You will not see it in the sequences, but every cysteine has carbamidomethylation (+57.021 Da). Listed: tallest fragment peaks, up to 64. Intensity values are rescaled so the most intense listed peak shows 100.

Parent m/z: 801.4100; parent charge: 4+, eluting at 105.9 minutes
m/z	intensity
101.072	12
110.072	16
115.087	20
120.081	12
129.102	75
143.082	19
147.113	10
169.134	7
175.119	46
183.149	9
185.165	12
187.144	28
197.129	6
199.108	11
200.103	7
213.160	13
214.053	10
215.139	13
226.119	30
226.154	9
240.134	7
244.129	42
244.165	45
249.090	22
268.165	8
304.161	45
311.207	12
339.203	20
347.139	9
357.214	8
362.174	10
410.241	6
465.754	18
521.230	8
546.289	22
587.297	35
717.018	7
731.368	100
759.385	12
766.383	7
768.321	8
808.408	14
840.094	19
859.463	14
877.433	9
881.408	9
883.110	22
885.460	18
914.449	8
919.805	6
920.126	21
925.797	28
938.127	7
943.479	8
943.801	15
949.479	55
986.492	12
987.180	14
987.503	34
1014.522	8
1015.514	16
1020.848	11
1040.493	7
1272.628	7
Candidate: AATLAQELEKFNRDQKADQDRLDLEER
How sure: secure, 99%
Modified residues: none | Elemental formula: C134H220N42O49 | Error: +3.0 ppm | Intensity explained: 48% | Cleavages seen: 13 of 26 | Protein: Structural maintenance of chromosomes protein 1A (SMC1A, Q14683) | Position in protein: 386-412
Interpreted peaks:
- imm(Q), 101.072
- a2, 115.087
- imm(F), 120.081
- b2, 143.082
- y1, 175.119
- int(TL-CO), 187.144
- int(TL-H2O), 197.129
- int(AQ), 200.103
- int(TL), 215.139
- b3-H2O, 226.119
- b3, 244.129
- y2, 304.161
- b4-H2O, 339.203
- b4, 357.214
- b5-H2O, 410.241
- y7++, 465.754
- y4, 546.289
- y9++, 587.297
- y18+++, 759.385
- y13++, 808.408
- y20+++, 840.094
- y21+++, 883.110
- y22+++, 925.797
- y23+++, 949.479
- b18++, 1015.514
- y25+++, 1020.848

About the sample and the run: This one is from Homo sapiens. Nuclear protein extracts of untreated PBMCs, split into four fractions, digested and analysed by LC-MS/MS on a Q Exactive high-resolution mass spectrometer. Conditions of this sample: material: peripheral blood mononuclear cells; treatment: untreated control; extract: nuclear proteins; method: Q Exactive LC-MS/MS. For digestion, trypsin was used. The experiment used HCD for fragmentation.